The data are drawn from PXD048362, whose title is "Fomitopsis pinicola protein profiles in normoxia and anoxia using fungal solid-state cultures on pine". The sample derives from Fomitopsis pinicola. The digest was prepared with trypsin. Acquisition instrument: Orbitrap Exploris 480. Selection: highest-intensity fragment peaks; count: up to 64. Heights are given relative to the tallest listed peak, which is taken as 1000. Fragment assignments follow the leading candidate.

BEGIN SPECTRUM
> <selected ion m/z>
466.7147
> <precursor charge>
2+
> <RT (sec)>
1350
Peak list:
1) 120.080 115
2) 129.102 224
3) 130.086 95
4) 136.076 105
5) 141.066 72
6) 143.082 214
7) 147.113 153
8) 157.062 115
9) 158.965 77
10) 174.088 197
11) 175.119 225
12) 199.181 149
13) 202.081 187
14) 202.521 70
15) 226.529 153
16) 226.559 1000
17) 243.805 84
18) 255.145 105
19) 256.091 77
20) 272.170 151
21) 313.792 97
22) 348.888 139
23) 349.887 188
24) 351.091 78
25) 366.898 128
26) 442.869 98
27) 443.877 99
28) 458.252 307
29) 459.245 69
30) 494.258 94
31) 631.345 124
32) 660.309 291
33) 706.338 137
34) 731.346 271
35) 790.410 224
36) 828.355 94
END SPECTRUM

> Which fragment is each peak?
a2+	174.088
y1+	175.119
b2+	202.081
y2-NH3+	255.145
b3-NH3+	256.091
y2+	272.170
y3+	458.252
y5+	660.309
y6+	731.346

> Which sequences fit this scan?
NSASDWPR (very strong)